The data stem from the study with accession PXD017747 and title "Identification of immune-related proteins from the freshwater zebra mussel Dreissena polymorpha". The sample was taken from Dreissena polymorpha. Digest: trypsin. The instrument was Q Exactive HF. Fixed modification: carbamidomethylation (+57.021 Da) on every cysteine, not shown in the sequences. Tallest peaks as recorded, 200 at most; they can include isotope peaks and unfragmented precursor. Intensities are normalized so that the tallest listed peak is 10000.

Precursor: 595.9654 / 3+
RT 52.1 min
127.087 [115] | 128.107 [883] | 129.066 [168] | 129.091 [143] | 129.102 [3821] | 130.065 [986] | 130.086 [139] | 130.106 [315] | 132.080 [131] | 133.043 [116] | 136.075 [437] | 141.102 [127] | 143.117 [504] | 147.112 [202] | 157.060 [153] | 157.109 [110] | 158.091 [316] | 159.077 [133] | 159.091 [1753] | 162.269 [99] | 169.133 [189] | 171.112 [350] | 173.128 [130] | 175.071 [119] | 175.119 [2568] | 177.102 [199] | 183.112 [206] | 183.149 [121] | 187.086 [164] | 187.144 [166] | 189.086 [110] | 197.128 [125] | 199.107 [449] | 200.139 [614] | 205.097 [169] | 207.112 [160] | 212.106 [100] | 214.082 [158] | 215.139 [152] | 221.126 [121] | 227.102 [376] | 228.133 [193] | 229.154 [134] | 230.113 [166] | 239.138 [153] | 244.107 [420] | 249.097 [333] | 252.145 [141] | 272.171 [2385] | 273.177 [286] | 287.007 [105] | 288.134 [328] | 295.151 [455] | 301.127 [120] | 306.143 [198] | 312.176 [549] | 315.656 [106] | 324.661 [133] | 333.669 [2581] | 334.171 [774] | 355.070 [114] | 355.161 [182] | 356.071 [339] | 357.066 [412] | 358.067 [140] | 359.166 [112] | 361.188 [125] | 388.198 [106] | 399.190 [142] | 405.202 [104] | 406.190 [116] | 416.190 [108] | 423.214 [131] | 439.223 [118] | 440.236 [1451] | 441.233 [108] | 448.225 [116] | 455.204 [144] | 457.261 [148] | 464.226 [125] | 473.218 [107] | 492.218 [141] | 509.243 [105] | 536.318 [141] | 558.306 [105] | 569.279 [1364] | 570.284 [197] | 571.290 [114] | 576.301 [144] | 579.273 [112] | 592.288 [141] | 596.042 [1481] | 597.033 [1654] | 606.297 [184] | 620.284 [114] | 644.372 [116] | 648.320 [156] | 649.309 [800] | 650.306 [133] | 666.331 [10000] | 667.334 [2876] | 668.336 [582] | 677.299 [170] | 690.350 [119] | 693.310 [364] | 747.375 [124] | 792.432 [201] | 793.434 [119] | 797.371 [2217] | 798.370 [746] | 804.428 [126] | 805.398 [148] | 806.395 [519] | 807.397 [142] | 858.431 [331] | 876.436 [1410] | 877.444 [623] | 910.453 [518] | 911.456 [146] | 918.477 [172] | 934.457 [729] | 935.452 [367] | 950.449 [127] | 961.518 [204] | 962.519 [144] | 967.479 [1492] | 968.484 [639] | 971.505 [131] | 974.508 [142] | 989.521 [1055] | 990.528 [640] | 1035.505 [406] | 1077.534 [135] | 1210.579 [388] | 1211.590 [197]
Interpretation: AKGFTAGWGLMPEQHR (prob. 0.98)
Modified residues: none
Calculated mass: 1784.8781 Da
Precursor error: -2.1 ppm
Explained intensity: 65%
Bonds covered: 10 of 15
From protein: C3/C5 convertase (DPMN_149684, A0A9D4J5J2)
Location: 549-564
Measured neutral mass: 1784.874 Da
Termini: one end was not made by the enzyme
Explained peaks: 129.066 int(AG), 143.117 int(GL-CO), 157.109 y(1)-H2O, 158.091 y(1)-NH3, 159.091 Imm-W, 171.112 int(GL), 175.119 y(1), 177.102 int(GF-CO), 183.112 b(2)-NH3, 199.107 int(PE-CO), 200.139 b(2), 205.097 int(GF), 212.106 y(3)-NH3 2+, 227.102 int(PE), 230.113 int(TAG), 244.107 int(GW), 288.134 int(GFT-H2O), 295.151 y(2)-NH3, 301.127 int(GWG), 306.143 int(GFT), 312.176 y(2), 324.661 y(5)-H2O 2+, 333.669 y(5) 2+, 334.171 y(5) 2+ iso1, 355.161 int(PEQ), 399.190 y(6) 2+, 416.190 int(TAGW), 423.214 y(3)-NH3, 440.236 y(3), 492.218 int(PEQH), 558.306 b(6)-H2O, 569.279 y(4), 570.284 y(4) iso1, 571.290 y(4) iso2, 648.320 y(5)-H2O, 649.309 y(5)-NH3, 650.306 y(5)-NH3 iso1, 666.331 y(5), 667.334 y(5) iso1, 668.336 y(5) iso2, 797.371 y(6), 798.370 y(6) iso1, 806.395 b(15) 2+, 858.431 b(9)-H2O, 876.436 b(9), 877.444 b(9) iso1, 910.453 y(7), 911.456 y(7) iso1, 950.449 y(8)-NH3, 967.479 y(8), 968.484 y(8) iso1, 971.505 b(10)-H2O, 989.521 b(10), 990.528 b(10) iso1, 1210.579 y(10), 1211.590 y(10) iso1